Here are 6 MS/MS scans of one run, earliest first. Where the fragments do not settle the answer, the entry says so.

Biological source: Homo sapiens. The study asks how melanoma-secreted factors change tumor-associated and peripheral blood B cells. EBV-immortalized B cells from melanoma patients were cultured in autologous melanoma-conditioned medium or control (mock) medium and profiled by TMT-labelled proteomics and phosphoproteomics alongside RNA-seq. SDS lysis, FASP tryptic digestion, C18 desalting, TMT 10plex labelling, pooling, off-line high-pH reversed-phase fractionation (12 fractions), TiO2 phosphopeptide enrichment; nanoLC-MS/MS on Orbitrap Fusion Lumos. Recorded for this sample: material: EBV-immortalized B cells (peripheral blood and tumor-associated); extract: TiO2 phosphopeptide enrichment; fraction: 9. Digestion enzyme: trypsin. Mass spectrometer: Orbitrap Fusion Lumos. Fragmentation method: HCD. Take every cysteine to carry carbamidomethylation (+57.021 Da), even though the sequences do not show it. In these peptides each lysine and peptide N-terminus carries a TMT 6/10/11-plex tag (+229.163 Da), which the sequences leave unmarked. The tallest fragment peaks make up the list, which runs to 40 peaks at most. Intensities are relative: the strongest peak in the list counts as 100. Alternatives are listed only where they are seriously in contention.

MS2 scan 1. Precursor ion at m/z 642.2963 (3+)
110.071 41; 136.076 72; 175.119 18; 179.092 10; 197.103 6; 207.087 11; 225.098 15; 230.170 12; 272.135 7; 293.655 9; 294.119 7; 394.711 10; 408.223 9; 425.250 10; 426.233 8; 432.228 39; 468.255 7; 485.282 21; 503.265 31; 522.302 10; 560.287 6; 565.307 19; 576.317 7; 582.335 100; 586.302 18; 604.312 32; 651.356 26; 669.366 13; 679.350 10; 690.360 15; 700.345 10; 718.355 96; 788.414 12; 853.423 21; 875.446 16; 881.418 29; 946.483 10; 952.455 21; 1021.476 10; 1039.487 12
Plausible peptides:
1. SDATNYASHS[Phospho]PPVNR	99%
Theoretical neutral mass: 1923.8679 Da
Error: -0.4 ppm
Intensity explained: 90%
Observed mass: 1923.867 Da
Assignments:
110.071 → Imm-H
136.076 → Imm-Y
175.119 → y1
197.103 → int(SH-CO)
207.087 → int(SH-H2O)
225.098 → int(SH)
230.170 → tag ion
272.135 → y2-NH3
394.711 → y7-H3PO4++
408.223 → int(PPVN)
432.228 → b2
468.255 → y4-NH3
485.282 → y4
503.265 → b3
565.307 → y5-NH3
576.317 → a4
582.335 → y5
586.302 → b4-H2O
604.312 → b4
651.356 → y6-H3PO4
690.360 → a5
700.345 → b5-H2O
718.355 → b5
788.414 → y7-H3PO4
853.423 → a6
875.446 → y8-H3PO4
881.418 → b6
946.483 → y9-H3PO4
952.455 → b7
1021.476 → b8-H2O
1039.487 → b8

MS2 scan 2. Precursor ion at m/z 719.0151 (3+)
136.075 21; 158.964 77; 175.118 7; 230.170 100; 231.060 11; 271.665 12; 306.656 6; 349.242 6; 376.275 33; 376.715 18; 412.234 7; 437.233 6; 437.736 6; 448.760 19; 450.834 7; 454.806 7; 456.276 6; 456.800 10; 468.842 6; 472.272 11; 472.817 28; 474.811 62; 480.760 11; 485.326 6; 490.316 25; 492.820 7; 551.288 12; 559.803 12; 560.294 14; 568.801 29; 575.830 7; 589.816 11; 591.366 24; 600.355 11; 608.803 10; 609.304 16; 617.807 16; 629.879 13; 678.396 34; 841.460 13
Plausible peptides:
1. SRS[Phospho]TTELDDYSTNK	80%
2. SRSTT[Phospho]ELDDYSTNK	10%
3. SRST[Phospho]TELDDYSTNK	5%
4. S[Phospho]RSTTELDDYSTNK	5%
The peaks do not settle the modification site.
Observed mass: 2154.023 Da
Assignments for the leading candidate:
136.075 → Imm-Y
230.170 → tag ion
271.665 → b3-H3PO4++
376.275 → y1
437.233 → b6-H3PO4++
437.736 → b6-H3PO4++ isotope
456.276 → b2-NH3
490.316 → y2
551.288 → b8-H3PO4++
591.366 → y3
608.803 → b9-H3PO4++
678.396 → y4
841.460 → y5

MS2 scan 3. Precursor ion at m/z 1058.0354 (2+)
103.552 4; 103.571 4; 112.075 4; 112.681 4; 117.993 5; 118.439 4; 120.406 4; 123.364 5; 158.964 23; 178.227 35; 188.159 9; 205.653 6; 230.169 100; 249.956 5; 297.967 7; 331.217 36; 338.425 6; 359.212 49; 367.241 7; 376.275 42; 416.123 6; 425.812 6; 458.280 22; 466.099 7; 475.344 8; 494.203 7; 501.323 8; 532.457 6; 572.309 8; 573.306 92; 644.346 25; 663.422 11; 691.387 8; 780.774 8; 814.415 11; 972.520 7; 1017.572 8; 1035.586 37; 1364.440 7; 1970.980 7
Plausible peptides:
1. EVDATS[Phospho]PAPSTSSTVK	55%
2. EVDAT[Phospho]SPAPSTSSTVK	45%
The peaks do not settle the modification site.
Observed mass: 2114.056 Da
Assignments for the leading candidate:
230.169 → tag ion
331.217 → a1
359.212 → b1
376.275 → y1
458.280 → b2
475.344 → y2
573.306 → b3
644.346 → b4
663.422 → y4
814.415 → b6-H3PO4
1017.572 → y8-H2O
1035.586 → y8

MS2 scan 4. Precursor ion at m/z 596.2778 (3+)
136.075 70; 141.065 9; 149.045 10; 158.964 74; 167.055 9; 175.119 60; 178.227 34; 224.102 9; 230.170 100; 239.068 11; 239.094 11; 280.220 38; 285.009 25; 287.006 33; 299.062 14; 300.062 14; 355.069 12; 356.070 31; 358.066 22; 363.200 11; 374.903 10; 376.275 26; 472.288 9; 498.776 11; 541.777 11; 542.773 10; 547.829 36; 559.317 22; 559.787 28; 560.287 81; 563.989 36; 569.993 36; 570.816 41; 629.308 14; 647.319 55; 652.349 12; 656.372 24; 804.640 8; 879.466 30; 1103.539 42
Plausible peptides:
1. SQDSYPGS[Phospho]PSLSPR	90%
2. SQDSY[Phospho]PGSPSLSPR	5%
The peaks do not settle the modification site.
Theoretical neutral mass: 1785.8137 Da
Error: -1.2 ppm
Intensity explained: 42%
Observed mass: 1785.812 Da
Assignments for the leading candidate:
136.075 → Imm-Y
175.119 → y1
230.170 → tag ion
363.200 → y7-H3PO4++
472.288 → y4
559.317 → y5
560.287 → b3
629.308 → b4-H2O
647.319 → b4
656.372 → y6
879.466 → y9-H3PO4

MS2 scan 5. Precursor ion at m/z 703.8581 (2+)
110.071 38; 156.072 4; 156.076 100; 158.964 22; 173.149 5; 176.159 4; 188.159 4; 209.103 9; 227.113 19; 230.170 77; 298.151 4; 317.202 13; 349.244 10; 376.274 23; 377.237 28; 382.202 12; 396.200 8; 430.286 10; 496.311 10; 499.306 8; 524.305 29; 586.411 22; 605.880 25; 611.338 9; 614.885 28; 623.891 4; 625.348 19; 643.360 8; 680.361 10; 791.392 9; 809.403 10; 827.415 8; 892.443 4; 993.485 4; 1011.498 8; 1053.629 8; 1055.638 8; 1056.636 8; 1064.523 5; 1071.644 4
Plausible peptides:
1. SLS[Phospho]GS[Phospho]PLK	90%
Theoretical neutral mass: 1405.7025 Da
Error: -0.6 ppm
Intensity explained: 24%
Observed mass: 1405.702 Da
Assignments:
230.170 → tag ion
317.202 → b1
376.274 → y1
430.286 → b2
499.306 → b3-H3PO4
586.411 → y3

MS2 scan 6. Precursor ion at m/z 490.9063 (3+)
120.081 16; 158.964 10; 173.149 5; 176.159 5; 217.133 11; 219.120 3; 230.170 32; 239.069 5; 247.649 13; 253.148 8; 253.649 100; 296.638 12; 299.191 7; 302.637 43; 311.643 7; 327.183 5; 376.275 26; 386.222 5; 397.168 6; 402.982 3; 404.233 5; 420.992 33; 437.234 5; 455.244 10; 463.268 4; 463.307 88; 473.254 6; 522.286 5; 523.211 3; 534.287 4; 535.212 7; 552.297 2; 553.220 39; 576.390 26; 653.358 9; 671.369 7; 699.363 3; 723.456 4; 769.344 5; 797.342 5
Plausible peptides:
1. S[Phospho]SS[Phospho]PFLSK	95%
Theoretical neutral mass: 1469.6974 Da
Error: -0.2 ppm
Intensity explained: 42%
Observed mass: 1469.697 Da
Assignments:
120.081 → Imm-F
230.170 → tag ion
376.275 → y1
386.222 → b2-H3PO4
397.168 → b1
463.307 → y2
553.220 → b3-H3PO4
576.390 → y3
723.456 → y4
797.342 → b5-H3PO4